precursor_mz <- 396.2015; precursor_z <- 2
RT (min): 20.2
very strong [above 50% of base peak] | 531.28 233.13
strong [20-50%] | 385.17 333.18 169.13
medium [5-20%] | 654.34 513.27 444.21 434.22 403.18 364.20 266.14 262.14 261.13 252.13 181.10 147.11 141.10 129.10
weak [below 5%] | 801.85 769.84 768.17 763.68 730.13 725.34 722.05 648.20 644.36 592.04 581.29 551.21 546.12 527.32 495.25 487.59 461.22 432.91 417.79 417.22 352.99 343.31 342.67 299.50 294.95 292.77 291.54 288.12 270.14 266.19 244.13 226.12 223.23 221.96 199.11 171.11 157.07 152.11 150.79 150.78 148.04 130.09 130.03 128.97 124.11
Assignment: M[+15.9949]IPTADK
Confidence: confident
Lower-ranked matches: -
Molecular formula: C33H58N8O12S
Error: -1.3 ppm
Cleavages seen: 6 of 6
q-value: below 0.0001
Protein: Elongation factor Tu, chloroplastic (CHLRE_12g516200v5, A8JHX9)
Residues: 385-391
Peak annotations: 129.10 = y_1-H2O, 130.09 = y_1-NH3, 147.11 = y_1, 171.11 = internal-PT-CO, 181.10 = internal-PT-H2O, 199.11 = internal-PT, 233.13 = a_2, 244.13 = y_2-H2O, 252.13 = internal-PTA-H2O, 261.13 = b_2, 262.14 = y_2, 266.14 = y_5++, 270.14 = internal-PTA, 288.12 = internal-TAD, 333.18 = y_3, 364.20 = prec-CH4SO++, 385.17 = internal-PTAD, 434.22 = y_4, 513.27 = y_5-H2O, 531.28 = y_5, 581.29 = b_6-CH4SO, 644.36 = y_6

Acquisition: Sample organism: Chlamydomonas reinhardtii. Conditions of this sample: material: soluble secretome of mating gametes; extract: SDS-PAGE gel slice, tryptic digest. Proteins were digested with trypsin. Source instrument: Orbitrap Fusion.